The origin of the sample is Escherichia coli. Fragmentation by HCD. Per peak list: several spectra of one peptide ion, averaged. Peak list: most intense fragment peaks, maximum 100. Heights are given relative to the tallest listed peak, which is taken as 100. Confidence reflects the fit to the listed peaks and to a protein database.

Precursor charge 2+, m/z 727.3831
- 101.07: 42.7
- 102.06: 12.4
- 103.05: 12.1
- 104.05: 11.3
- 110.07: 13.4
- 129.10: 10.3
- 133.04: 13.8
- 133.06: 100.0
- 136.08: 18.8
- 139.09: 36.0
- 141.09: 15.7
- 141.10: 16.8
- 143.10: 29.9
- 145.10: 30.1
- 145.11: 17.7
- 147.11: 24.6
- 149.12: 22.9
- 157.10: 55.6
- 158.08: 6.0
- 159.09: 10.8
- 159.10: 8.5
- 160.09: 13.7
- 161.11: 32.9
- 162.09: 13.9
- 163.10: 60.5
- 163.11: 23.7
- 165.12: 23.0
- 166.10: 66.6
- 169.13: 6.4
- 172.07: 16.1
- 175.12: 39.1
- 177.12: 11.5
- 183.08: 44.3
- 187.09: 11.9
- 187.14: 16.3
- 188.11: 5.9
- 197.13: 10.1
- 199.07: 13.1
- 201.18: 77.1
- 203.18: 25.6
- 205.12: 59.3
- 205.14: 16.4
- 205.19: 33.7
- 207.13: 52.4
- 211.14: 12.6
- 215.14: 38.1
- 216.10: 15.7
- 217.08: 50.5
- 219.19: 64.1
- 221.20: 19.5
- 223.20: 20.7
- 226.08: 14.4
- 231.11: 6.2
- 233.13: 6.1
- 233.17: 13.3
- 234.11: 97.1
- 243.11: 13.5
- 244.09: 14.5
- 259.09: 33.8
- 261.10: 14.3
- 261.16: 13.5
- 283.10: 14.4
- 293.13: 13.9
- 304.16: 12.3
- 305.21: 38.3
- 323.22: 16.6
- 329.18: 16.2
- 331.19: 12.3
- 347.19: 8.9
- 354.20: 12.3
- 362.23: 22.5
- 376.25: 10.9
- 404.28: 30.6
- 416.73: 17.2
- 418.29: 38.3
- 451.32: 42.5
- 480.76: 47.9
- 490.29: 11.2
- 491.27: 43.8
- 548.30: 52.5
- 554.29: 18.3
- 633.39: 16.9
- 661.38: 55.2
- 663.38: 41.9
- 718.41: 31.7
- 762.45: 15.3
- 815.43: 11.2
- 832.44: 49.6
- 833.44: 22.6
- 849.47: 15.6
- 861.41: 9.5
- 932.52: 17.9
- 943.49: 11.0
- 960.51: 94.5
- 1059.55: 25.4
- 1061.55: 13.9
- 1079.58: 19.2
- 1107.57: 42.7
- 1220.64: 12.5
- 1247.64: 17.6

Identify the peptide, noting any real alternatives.
(+304.21)-GEGLGNQFLTN 0.99

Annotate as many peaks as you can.
133.06: y1, 234.11: y2, 960.51: b7, 661.38: b4, 548.30: b3, 217.08: y2-NH3, 832.44: b6, 491.27: b2, 1107.57: b8, 101.07: Imm-Q, 305.21: whole tag, 718.41: b5, 833.44: b6 M+1, 362.23: b1, 1079.58: a8, 932.52: a7, 633.39: a4, 329.18: y3-H2O, 216.10: y2-H2O, 102.06: Imm-E, 943.49: b7-NH3, 347.19: y3

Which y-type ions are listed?
y1, y2 and y3.

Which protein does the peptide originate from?
Ribosome-binding ATPase YchF (ychF, P0ABU2), residues 83 to 93.